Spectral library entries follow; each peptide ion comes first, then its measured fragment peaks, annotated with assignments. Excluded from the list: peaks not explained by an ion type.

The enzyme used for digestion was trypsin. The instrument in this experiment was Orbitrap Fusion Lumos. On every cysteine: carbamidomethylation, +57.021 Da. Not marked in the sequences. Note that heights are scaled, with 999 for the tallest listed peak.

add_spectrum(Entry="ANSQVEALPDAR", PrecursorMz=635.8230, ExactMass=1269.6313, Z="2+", peakList=[(102.055, 29, "Imm-E"), (129.112, 23, "Imm-R"), (169.061, 91, "b2-NH3"), (175.118, 82, "y1"), (186.087, 212, "b2"), (246.155, 616, "y2"), (273.120, 117, "b3"), (383.167, 65, "b4-H2O"), (384.151, 96, "b4-NH3"), (401.173, 110, "b4"), (441.210, 93, "y4-NH3"), (458.235, 379, "y4"), (500.244, 49, "b5"), (571.317, 191, "y5"), (642.358, 420, "y6"), (753.385, 68, "y7-H2O"), (771.398, 999, "y7"), (870.468, 732, "y8"), (998.527, 90, "y9"), (1085.565, 163, "y10")])
Chance of being right: 99%